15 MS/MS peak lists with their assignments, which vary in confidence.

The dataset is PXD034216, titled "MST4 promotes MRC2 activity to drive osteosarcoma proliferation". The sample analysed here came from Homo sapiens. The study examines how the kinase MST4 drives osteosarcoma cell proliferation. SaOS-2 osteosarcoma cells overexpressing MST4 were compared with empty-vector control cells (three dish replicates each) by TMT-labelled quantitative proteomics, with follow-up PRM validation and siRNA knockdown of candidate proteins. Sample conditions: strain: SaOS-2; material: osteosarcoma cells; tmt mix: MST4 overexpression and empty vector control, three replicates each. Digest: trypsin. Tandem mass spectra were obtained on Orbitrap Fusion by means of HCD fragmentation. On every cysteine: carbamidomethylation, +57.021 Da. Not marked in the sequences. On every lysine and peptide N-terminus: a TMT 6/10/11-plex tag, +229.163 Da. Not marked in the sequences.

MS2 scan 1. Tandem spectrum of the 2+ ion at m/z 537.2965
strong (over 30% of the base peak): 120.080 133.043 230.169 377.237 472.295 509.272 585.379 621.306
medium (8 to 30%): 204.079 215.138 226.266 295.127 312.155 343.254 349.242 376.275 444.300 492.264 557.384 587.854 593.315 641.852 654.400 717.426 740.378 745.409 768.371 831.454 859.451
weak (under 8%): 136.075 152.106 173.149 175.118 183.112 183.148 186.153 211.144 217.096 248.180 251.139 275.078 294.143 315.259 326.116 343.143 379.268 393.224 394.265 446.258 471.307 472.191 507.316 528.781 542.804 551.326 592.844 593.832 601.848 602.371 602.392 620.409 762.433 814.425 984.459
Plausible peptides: none found
Precursor neutral mass: 1072.578 Da

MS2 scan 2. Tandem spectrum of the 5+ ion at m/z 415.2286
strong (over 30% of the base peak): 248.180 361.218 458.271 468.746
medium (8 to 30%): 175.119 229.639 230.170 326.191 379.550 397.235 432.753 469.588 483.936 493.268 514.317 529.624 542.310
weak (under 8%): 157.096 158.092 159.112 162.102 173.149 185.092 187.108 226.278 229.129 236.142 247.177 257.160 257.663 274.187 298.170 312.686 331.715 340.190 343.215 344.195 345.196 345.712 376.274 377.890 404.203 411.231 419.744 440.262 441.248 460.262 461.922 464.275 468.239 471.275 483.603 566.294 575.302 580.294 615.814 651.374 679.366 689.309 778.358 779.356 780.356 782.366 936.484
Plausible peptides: unidentified
Precursor neutral mass: 2071.107 Da

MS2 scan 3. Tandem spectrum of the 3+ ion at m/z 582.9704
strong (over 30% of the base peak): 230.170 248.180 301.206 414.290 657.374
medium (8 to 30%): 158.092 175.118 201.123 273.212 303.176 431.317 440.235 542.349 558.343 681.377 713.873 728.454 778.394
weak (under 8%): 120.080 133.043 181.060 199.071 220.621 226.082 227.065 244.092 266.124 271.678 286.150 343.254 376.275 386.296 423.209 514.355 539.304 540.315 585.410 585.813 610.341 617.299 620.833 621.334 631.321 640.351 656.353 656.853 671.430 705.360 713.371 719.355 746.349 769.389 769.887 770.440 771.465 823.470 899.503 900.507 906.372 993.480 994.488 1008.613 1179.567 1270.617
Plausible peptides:
  ALGSLGLCENQEAR (95%)
Error: -2.3 ppm; Explained intensity: 30%; Precursor neutral mass: 1745.889 Da
Annotation: 133.043 -> imm. C(cam), 158.092 -> y1-NH3, 175.118 -> y1, 230.170 -> whole tag, 273.212 -> a1, 301.206 -> b1, 386.296 -> a2, 414.290 -> b2, 558.343 -> b4, 617.299 -> y5, 671.430 -> b5, 728.454 -> b6, 746.349 -> y6, 906.372 -> y7

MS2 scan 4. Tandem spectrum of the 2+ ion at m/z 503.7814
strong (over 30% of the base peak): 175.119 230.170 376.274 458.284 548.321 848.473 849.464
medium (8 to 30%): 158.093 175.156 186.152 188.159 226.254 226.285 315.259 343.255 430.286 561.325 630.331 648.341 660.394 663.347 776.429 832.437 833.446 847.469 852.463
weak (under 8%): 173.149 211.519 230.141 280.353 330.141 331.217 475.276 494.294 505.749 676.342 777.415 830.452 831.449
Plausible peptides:
  TVMVGDR (70%)
Precursor neutral mass: 1005.548 Da
Annotation: 158.093 -> y1-NH3, 175.119 -> y1, 230.170 -> whole tag, 330.141 -> y3-NH3, 331.217 -> b1, 430.286 -> b2, 561.325 -> b3, 660.394 -> b4, 676.342 -> y6, 832.437 -> b6

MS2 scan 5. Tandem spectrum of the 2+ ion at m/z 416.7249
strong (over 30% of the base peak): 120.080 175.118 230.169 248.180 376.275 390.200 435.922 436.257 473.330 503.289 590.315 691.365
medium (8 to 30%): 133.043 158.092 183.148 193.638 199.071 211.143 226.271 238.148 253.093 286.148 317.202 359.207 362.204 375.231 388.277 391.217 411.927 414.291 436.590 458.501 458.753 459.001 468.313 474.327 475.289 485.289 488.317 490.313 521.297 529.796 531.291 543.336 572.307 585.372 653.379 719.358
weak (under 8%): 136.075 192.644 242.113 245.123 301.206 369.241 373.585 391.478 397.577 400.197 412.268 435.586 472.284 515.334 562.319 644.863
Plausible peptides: no reliable match
Precursor neutral mass: 831.435 Da

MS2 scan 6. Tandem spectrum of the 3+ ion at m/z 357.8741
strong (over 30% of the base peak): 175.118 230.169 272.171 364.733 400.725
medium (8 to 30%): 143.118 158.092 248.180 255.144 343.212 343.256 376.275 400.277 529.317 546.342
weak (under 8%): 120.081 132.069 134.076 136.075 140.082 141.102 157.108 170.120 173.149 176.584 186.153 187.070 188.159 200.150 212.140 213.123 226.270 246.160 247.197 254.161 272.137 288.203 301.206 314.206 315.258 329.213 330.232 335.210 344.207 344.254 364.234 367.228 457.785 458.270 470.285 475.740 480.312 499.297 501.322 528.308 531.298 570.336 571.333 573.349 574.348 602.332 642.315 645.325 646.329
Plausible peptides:
  LGERDPR (85%)
Error: -2.9 ppm; Explained intensity: 58%; Precursor neutral mass: 1070.600 Da
Annotation: 157.108 -> y1-H2O, 158.092 -> y1-NH3, 175.118 -> y1, 187.070 -> internal GE, 230.169 -> whole tag, 254.161 -> y2-H2O, 255.144 -> y2-NH3, 272.171 -> y2, 315.258 -> a1, 343.212 -> b4++, 343.256 -> b1, 400.277 -> b2, 400.725 -> b5++, 501.322 -> a3, 529.317 -> b3

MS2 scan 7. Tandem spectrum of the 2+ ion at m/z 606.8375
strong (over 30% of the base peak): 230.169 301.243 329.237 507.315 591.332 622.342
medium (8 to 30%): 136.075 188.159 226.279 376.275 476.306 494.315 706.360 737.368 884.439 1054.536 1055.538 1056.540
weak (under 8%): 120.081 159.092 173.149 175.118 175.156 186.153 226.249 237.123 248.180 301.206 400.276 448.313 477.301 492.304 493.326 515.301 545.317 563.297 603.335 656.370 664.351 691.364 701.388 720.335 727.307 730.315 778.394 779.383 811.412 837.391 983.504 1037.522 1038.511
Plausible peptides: no peptide assigned
Precursor neutral mass: 1211.660 Da

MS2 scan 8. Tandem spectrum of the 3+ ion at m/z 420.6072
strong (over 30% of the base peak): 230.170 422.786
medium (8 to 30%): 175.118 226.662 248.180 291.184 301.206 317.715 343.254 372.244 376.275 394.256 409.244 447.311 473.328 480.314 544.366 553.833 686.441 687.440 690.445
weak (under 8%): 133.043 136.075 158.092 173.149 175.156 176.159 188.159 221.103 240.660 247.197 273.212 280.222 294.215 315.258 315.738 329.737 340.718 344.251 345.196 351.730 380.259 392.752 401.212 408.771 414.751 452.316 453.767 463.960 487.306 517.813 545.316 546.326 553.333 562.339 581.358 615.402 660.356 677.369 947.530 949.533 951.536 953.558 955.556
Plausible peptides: none found
Precursor neutral mass: 1258.800 Da

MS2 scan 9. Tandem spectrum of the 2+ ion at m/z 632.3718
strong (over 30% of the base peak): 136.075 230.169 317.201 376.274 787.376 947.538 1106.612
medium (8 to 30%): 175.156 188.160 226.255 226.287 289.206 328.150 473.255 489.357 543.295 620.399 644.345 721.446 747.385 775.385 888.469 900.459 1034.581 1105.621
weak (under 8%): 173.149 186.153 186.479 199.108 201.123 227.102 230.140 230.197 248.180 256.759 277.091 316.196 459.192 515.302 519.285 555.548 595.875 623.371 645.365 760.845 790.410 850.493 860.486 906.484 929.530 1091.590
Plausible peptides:
  SPETMIK (90%)
Error: -1.5 ppm; Explained intensity: 61%; Precursor neutral mass: 1262.729 Da
Annotation: 199.108 -> internal PE-CO, 227.102 -> internal PE, 230.169 -> whole tag, 289.206 -> a1, 317.201 -> b1, 328.150 -> internal PET, 376.274 -> y1, 459.192 -> internal PETM, 489.357 -> y2, 515.302 -> a3, 543.295 -> b3, 620.399 -> y3, 623.371 -> precursor-H2O++, 644.345 -> b4, 721.446 -> y4, 747.385 -> a5, 775.385 -> b5, 850.493 -> y5, 888.469 -> b6, 929.530 -> y6-H2O, 947.538 -> y6

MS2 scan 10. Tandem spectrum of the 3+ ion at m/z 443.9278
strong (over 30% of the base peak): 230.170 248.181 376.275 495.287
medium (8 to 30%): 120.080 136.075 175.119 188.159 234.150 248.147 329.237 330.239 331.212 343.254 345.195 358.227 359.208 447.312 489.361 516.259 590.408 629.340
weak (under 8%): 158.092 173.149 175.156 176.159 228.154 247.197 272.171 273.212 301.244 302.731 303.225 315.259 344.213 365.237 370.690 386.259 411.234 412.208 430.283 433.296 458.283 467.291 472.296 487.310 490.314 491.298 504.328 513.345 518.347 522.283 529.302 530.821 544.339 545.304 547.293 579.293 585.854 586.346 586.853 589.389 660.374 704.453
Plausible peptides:
  QHMNTIK (90%)
Error: -1.9 ppm; Explained intensity: 44%; Precursor neutral mass: 1328.762 Da
Annotation: 230.170 -> whole tag, 248.147 -> b2++, 330.239 -> a1, 344.213 -> y4-NH3++, 358.227 -> b1, 370.690 -> b4++, 376.275 -> y1, 412.208 -> b5-H2O++, 467.291 -> a2, 489.361 -> y2, 495.287 -> b2, 590.408 -> y3, 704.453 -> y4

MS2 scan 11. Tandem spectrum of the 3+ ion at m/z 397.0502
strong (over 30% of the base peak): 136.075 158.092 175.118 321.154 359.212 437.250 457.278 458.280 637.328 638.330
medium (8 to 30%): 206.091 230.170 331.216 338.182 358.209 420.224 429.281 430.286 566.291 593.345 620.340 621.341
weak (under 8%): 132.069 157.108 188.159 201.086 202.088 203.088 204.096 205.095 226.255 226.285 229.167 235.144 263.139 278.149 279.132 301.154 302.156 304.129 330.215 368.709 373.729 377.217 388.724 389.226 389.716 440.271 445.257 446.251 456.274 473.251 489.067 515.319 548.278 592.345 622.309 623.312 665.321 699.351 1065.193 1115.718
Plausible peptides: no peptide assigned
Precursor neutral mass: 1188.129 Da

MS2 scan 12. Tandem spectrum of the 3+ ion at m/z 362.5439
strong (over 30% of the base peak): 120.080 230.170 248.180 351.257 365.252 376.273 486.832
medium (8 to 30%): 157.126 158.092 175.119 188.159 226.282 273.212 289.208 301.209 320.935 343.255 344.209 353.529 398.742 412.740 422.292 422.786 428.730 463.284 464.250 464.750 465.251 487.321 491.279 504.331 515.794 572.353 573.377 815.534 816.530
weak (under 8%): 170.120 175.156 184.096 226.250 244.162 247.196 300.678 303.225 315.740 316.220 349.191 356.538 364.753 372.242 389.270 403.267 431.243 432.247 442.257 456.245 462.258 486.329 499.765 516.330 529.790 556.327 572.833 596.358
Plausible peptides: unidentified
Precursor neutral mass: 1084.610 Da

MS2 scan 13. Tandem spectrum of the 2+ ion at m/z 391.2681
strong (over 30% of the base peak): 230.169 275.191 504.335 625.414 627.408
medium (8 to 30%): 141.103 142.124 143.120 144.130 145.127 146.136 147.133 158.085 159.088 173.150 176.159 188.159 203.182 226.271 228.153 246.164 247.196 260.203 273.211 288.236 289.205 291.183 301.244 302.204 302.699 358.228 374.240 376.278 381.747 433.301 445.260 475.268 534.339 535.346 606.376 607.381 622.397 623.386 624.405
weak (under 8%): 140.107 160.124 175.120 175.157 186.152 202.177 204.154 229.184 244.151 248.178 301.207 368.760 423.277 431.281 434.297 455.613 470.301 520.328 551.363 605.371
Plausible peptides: unidentified
Precursor neutral mass: 780.522 Da

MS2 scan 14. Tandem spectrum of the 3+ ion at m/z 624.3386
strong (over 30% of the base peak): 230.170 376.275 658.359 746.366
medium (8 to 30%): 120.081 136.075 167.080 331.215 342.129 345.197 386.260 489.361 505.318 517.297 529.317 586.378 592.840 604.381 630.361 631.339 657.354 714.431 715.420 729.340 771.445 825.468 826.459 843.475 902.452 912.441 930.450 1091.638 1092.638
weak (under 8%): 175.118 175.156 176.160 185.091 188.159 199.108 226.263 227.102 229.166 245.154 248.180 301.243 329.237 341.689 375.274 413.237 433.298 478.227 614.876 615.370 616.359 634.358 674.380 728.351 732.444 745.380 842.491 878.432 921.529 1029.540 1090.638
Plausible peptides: no reliable match
Precursor neutral mass: 1869.994 Da

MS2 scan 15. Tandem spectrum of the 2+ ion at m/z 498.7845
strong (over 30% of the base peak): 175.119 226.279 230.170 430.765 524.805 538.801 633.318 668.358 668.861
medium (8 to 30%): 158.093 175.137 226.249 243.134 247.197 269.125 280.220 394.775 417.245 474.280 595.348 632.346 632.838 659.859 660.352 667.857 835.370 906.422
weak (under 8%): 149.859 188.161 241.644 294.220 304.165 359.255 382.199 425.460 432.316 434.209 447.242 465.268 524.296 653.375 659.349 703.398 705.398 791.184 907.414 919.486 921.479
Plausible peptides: unidentified
Precursor neutral mass: 995.554 Da